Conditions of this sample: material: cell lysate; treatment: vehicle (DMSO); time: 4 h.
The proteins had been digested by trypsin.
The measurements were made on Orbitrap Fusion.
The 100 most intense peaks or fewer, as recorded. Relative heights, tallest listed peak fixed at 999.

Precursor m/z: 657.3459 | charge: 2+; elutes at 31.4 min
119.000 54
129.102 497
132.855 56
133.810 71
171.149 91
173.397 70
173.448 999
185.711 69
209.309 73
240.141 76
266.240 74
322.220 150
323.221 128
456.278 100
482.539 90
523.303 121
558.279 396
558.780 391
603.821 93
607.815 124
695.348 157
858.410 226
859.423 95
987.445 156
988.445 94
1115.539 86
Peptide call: VVKEYGDKYGR (confidence 99%)
Mods: none | Precursor error: -0.2 ppm | Backbone bonds with an ion: 6 of 10 | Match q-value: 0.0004 | Observed mass: 1312.677 Da
Peaks accounted for: 523.30 (y4) | 695.35 (y6) | 858.41 (y7) | 987.45 (y8) | 1115.54 (y9) | 558.28 (y9(2+)) | 607.82 (y10(2+)) | 456.28 (b4) | 171.15 (a2) | 558.78 (y9(2+) isotope) | 988.45 (y8 isotope)